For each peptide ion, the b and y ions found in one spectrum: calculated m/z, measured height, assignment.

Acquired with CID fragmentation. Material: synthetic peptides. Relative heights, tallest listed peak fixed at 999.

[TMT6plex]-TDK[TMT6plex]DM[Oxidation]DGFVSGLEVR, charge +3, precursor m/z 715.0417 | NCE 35
274.187 310 y2
331.218 30 b1
402.255 30 b3^2
403.230 10 y3
446.245 240 b2
459.768 999 b4^2
516.314 30 y4
533.286 30 b5^2
573.336 50 y5
590.800 859 b6^2
613.298 10 y11^2
619.310 60 b7^2
660.367 290 y6
670.811 60 y12^2
742.379 110 b9^2
759.436 100 y7
785.895 40 b10^2
803.503 20 b3
814.406 90 b11^2
849.440 220 y13^2
870.948 80 b12^2
906.504 90 y8
918.530 30 b4
935.469 869 b13^2
963.526 769 y9
985.003 160 b14^2
1078.553 40 y10
1180.592 20 b6
1225.588 130 y11

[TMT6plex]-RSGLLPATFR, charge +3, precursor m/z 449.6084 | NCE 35
175.119 140 y1
193.639 40 b1^2
237.155 30 b2^2
265.666 80 b3^2
296.166 460 y5^2
322.187 210 y2
352.708 20 y6^2
378.750 519 b5^2
423.235 170 y3
427.276 150 b6^2
437.761 20 y8^2
462.795 170 b7^2
494.272 210 y4
513.319 629 b8^2
530.325 20 b3
586.853 210 b9^2
591.325 999 y5
643.409 110 b4
704.409 50 y6
756.493 140 b5
817.493 20 y7
874.515 30 y8
961.547 10 y9
1025.630 30 b8

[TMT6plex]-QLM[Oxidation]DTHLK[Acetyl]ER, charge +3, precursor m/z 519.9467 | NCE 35
175.119 50 y1
304.162 40 y2
358.229 40 b1
362.709 220 y5^2
413.233 999 y6^2
471.313 160 b2
474.267 370 y3
486.245 90 b6^2
542.787 40 b7^2
544.264 10 y8^2
587.351 689 y4
600.806 20 y9^2
618.348 50 b3
627.839 70 b8^2
692.361 230 b9^2
724.410 130 y5
733.375 480 b4
825.458 20 y6
834.423 90 b5
940.485 20 y7

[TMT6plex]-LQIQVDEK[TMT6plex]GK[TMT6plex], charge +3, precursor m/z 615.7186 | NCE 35
343.254 80 b1
376.276 20 y1
395.781 160 y3^2
433.297 70 y2
460.302 999 y4^2
471.313 110 b2
517.816 90 y5^2
567.350 50 y6^2
584.397 60 b3
631.379 50 y7^2
687.922 140 y8^2
706.929 80 b8^2
712.456 70 b4
735.440 20 b9^2
751.951 220 y9^2
790.555 20 y3
811.524 40 b5
919.598 20 y4
926.551 390 b6
1034.625 20 y5
1055.593 40 b7
1133.693 10 y6